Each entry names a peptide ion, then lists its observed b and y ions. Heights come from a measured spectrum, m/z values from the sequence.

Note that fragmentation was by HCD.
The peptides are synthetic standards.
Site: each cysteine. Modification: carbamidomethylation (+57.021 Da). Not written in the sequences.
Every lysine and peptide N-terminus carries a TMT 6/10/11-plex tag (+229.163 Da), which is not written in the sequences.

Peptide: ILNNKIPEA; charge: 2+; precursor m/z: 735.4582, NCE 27
316.150:15 y3
343.254:11 b1
429.234:1 y4
456.338:5 b2
521.345:8 b5++
570.381:2 b3
577.887:100 b6++
626.413:1 b7++
684.424:1 b4
690.934:24 b8++
786.492:1 y5
1014.578:2 y7
1041.682:1 b5
1127.662:3 y8
1154.766:4 b6

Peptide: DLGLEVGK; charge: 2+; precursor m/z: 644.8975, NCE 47
345.197:100 b1
376.276:12 y1
433.297:27 y2
458.281:16 b2
515.303:38 b3
532.366:12 y3
628.387:17 b4
661.408:6 y4
757.429:20 b5
774.492:1 y5
831.514:4 y6
856.498:2 b6
944.598:2 y7

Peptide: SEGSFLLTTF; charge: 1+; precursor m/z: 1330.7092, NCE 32
317.202:5 b1
446.245:13 b2
503.266:8 b3
590.298:28 b4
737.367:68 b5
850.451:100 b6
963.535:66 b7
1064.583:27 b8
1165.630:8 b9

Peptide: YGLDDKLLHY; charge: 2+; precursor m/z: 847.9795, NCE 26
319.140:19 y2
393.234:7 b1
432.224:4 y3
545.308:2 y4
563.339:4 b3
575.829:3 b6++
632.371:12 b7++
678.366:25 b4
688.913:38 b8++
757.443:100 b9++
793.393:29 b5
902.566:27 y5
1017.593:25 y6
1132.620:4 y7
1150.651:3 b6
1263.735:8 b7
1302.725:7 y9
1376.819:20 b8

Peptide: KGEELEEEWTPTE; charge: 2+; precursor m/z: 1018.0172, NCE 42
148.060:20 y1
249.108:90 y2
346.161:61 y3
447.209:7 y4
572.834:100 b6++
587.428:34 b1
637.356:83 b7++
644.450:8 b2
701.877:42 b8++
773.492:23 b3
794.917:2 b9++
902.535:34 b4
1015.619:13 b5
1144.661:19 b6
1273.704:18 b7
1402.747:13 b8

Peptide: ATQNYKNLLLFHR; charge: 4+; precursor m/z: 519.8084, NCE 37
156.593:1 y2++
175.119:28 y1
230.127:2 y3++
286.669:3 y4++
301.207:13 b1
312.178:12 y2
402.255:29 b2
459.246:43 y3
530.314:43 b3
572.330:94 y4
582.843:58 b6++
635.403:31 y8++
639.864:100 b7++
644.357:59 b4
685.414:57 y5
696.406:30 b8++
716.935:6 y9++
752.948:8 b9++
773.956:5 y10++
798.498:10 y6
807.420:3 b5
809.490:4 b10++
912.541:16 y7

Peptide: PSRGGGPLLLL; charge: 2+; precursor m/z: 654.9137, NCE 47
132.102:7 y1
245.186:14 y2
327.223:1 b1
342.703:4 b5++
371.214:38 b6++
414.255:7 b2
419.740:100 b7++
476.282:58 b8++
532.824:14 b9++
570.356:6 b3
627.378:1 b4
684.399:4 b5
741.421:23 b6
838.473:11 b7
895.572:1 y9
951.557:25 b8
1064.641:4 b9

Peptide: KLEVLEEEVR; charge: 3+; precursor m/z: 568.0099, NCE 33
175.119:33 y1
274.187:29 y2
294.218:11 b1++
350.760:8 b2++
403.230:9 y3
415.281:51 b3++
464.815:25 b4++
521.357:29 b5++
532.273:13 y4
585.879:37 b6++
650.400:63 b7++
661.315:9 y5
714.921:100 b8++
764.455:18 b9++
829.555:3 b3
873.468:18 y7
1002.510:9 y8
1115.594:8 y9

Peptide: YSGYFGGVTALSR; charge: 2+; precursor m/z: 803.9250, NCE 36
175.119:94 y1
262.151:32 y2
393.234:85 b1
480.266:59 b2
537.287:46 b3
700.350:67 b4
703.410:39 y7
760.431:54 y8
847.419:66 b5
904.440:45 b6
907.500:62 y9
961.462:100 b7
1060.530:30 b8
1127.584:31 y11
1161.578:23 b9
1214.616:82 y12
1232.615:32 b10

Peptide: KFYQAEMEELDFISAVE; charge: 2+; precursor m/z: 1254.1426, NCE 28
247.129:3 y2
405.198:2 y4
518.282:4 y5
587.428:2 b1
665.350:2 y6
734.497:1 b2
743.394:4 b8++
807.916:16 b9++
864.458:17 b10++
897.560:2 b3
921.971:86 b11++
995.505:100 b12++
1025.618:3 b4
1052.047:89 b13++
1095.563:36 b14++
1096.656:4 b5
1131.082:26 b15++
1180.616:47 b16++
1225.698:4 b6
1356.739:3 b7
1485.781:3 b8
1614.824:2 b9
1842.935:2 b11

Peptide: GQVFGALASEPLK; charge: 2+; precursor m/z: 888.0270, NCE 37
287.192:20 b1
376.276:80 y1
415.250:67 b2
489.360:12 y2
514.319:45 b3
586.413:100 y3
661.387:22 b4
715.455:8 y4
718.409:18 b5
789.446:32 b6
802.487:14 y5
873.524:15 y6
902.530:20 b7
973.567:14 b8
986.608:7 y7
1057.646:3 y8
1060.599:7 b9
1114.667:8 y9
1189.641:9 b10
1261.735:4 y10
1360.804:1 y11

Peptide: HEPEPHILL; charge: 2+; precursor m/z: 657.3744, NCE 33
245.186:2 y2
361.687:3 b4++
367.229:3 b1
410.214:14 b5++
478.743:100 b6++
496.272:14 b2
535.285:24 b7++
591.827:10 b8++
722.367:30 b4
819.420:4 b5
956.479:5 b6